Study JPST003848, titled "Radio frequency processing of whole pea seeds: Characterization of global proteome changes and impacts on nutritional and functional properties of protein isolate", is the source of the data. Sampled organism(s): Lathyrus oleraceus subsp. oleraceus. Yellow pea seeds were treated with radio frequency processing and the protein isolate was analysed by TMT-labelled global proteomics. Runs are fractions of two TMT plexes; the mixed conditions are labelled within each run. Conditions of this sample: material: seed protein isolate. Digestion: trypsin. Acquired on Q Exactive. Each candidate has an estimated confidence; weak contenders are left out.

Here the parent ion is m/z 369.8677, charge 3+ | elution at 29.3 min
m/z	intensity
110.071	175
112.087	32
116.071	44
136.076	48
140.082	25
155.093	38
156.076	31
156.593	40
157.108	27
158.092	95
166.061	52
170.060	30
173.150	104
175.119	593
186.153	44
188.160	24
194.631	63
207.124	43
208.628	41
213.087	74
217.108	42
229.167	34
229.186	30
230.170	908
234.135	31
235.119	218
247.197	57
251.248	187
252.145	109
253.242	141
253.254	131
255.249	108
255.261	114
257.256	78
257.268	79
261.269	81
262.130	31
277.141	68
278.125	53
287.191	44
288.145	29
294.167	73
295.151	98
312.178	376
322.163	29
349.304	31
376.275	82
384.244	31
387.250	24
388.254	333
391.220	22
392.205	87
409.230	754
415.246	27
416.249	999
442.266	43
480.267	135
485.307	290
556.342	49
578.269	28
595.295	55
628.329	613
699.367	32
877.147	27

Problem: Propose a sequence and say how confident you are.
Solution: [TMT6plex]-WPDAPHR
Chance of being right: 0.99
Competing matches: none

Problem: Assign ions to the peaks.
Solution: imm(H) (110.071); imm(R-NH3) (112.087); y2++ (156.593); y1-H2O (157.108); y1-NH3 (158.092); y1 (175.119); int(PH-CO) (207.124); int(PD) (213.087); intact tag (230.170); int(PH) (235.119); y2-H2O (294.167); y2-NH3 (295.151); y2 (312.178); a1 (388.254); y3-H2O (391.220); y3-NH3 (392.205); y3 (409.230); b1 (416.249); y4 (480.267); a2 (485.307); y5-NH3 (578.269); y5 (595.295); b3 (628.329); b4 (699.367)

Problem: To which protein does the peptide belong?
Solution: Nitronate monooxygenase domain-containing protein (KIW84_053655, A0A9D4WTB2, Pisum sativum), residues 257 to 263.

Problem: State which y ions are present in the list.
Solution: y1, y2, y3, y4 and y5.